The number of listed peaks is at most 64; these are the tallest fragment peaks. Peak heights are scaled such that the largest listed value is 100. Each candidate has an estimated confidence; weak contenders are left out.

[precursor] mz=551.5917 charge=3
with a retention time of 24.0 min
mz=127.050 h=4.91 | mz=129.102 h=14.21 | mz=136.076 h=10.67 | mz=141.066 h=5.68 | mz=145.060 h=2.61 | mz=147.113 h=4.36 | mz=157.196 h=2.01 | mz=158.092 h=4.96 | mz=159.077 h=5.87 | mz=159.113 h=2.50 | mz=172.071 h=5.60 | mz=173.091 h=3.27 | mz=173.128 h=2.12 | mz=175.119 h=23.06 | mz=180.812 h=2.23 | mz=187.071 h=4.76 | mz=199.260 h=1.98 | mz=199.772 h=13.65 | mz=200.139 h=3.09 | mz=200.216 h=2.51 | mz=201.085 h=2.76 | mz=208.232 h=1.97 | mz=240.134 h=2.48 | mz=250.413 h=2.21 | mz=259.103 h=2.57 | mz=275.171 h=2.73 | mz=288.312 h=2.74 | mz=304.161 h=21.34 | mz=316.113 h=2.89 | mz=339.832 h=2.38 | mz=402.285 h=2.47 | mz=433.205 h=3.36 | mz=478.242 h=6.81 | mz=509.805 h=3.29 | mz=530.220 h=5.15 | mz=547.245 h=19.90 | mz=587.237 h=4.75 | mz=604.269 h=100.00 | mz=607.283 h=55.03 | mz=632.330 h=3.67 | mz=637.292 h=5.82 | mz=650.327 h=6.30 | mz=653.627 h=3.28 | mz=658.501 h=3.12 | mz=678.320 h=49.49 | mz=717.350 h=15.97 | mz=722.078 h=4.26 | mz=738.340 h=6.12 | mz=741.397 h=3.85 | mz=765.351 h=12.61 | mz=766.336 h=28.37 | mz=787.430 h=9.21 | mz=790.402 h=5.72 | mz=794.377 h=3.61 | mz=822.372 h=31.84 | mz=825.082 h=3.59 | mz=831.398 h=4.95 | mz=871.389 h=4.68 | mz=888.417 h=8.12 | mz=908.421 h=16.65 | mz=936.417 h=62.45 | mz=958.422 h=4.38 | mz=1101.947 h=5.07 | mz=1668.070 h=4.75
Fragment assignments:
175.119,y1
304.161,y2
433.205,y3
547.245,y4
604.269,y5
717.350,y6
831.398,y7
888.417,y8
478.242,b3
607.283,b4
678.320,b5
765.351,b6
822.372,b7
936.417,b8
158.092,y1-17
530.220,y4-17
587.237,y5-17
871.389,y8-17
958.422,y9-17
650.327,a5
794.377,a7
908.421,a8
127.050,SG-18 internal
141.066,AS-18 internal
145.060,SG internal
159.077,AS internal
172.071,GN internal
173.091,EA-28 internal
201.085,EA internal
259.103,SGN internal
136.076,imm. Y
Sequence: (+57.02)-RYTEASGNLGNEER (moderate, 70%) / something else (very weak, 30%)
Observed mass: 1651.753 Da

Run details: Source organism: Schistosoma mansoni. Enzymatic digestion was performed using trypsin.